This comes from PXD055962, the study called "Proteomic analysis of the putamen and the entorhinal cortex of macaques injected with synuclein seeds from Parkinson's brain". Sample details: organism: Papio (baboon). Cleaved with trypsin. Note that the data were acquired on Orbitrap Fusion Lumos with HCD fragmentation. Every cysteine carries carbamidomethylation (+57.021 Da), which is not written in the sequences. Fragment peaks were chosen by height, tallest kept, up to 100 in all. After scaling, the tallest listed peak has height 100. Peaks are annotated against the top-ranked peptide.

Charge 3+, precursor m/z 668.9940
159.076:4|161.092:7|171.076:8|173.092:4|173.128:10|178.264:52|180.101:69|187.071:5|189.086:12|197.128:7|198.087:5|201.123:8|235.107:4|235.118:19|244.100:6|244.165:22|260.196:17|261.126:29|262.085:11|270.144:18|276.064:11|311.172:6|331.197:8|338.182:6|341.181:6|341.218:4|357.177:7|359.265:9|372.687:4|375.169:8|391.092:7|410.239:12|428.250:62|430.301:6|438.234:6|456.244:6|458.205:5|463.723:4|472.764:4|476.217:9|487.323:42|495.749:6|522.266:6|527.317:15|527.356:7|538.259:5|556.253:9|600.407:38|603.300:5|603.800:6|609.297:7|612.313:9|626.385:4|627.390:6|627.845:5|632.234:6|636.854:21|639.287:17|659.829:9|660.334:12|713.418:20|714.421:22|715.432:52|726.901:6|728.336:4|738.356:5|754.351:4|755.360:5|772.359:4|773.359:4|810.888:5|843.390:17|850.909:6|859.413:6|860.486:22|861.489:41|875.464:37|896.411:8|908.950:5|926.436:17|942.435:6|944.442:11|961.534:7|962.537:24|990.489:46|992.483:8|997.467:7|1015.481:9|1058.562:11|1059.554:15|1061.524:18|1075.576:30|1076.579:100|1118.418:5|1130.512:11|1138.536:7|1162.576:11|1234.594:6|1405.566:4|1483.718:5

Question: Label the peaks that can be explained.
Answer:
mz,ion
260.196,y2
359.265,y3
430.301,y4
487.323,y5
244.165,y5^2
600.407,y6
715.432,y7
875.464,y8
438.234,y8^2
990.489,y9
495.749,y9^2
1061.524,y10
1162.576,y11
1483.718,y14
810.888,y15^2
859.413,y16^2
908.950,y17^2
189.086,b2
522.266,b5
609.297,b6
772.359,b7
843.390,b8
944.442,b9
1015.481,b10
1130.512,b11
1405.566,b13
171.076,b2-18
270.144,b3-18
754.351,b7-18
926.436,b9-18
463.723,b9-18^2
997.467,b10-18
161.092,a2
341.218,int LGAV
357.177,int DLGA
391.092,int DCD
556.253,int PHSYA

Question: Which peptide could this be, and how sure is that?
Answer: STVPHSYATADCDLGAVLK (prob. 0.99)
Apparently also in the isolation window: IM[Oxidation]NTFSVVPSPK/2 at m/z 668.35, with b2 261.126, y3 331.197, b3 375.169, y4 428.250, b4 476.217, y5 527.317, y6 626.385, y7 713.418, y8 860.486, y9 961.534, y10 1075.576